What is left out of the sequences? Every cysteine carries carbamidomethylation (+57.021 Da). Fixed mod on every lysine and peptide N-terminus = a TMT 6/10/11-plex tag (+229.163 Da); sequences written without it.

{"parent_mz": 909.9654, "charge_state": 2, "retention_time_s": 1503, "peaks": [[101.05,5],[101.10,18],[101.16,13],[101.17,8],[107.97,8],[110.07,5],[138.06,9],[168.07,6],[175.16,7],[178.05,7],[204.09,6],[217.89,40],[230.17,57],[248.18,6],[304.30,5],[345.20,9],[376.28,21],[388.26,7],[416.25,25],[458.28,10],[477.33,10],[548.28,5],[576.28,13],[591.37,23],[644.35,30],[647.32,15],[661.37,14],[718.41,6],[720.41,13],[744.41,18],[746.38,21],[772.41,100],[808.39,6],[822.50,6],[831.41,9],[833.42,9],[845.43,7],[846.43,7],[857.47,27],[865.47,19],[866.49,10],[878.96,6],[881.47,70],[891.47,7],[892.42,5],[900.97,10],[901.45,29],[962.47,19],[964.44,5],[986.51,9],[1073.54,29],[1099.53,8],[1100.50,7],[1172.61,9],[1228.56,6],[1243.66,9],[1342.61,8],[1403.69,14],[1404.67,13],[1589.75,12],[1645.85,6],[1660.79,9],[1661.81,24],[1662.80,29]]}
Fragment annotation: 376.28 y1 +K | 477.33 y2 +T | 591.37 y3 +N | 720.41 y4 +E | 857.47 y5 +H | 986.51 y6 +E | 1073.54 y7 +S | 1172.61 y8 +V | 1243.66 y9 +A | 1403.69 y10 +C | 416.25 b1 +W | 576.28 b2 +C | 647.32 b3 +A | 746.38 b4 +V | 833.42 b5 +S | 962.47 b6 +E | 1099.53 b7 +H | 1228.56 b8 +E | 1342.61 b9 +N | 388.26 a1 | 548.28 a2 | 900.97 precursor-18(2+) | 901.45 precursor-17(2+) | 110.07 immonium H | 230.17 intact tag
Possible identities:
* WCAVSEHENTK, 99%
PTMs: only the fixed ones; Molecular formula: C73[13C]8H125N19[15N]2O24S; Precursor error: +1.4 ppm; Intensity explained: 41%; Backbone bonds with an ion: 10 of 10; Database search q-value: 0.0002; Neutral mass: 1817.916 Da; Order taken from the database: none

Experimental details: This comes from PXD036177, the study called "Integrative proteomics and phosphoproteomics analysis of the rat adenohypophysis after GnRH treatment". Species of origin: Rattus norvegicus. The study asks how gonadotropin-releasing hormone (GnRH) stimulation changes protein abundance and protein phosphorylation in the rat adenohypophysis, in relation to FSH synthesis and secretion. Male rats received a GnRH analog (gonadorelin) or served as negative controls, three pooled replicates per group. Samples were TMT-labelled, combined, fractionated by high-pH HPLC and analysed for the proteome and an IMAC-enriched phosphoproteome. Conditions of this sample: material: adenohypophysis; multiplexed conditions: negative control and GnRH (gonadorelin) treated. Digest: trypsin. Instrument = Q Exactive HF; fragmentation = HCD.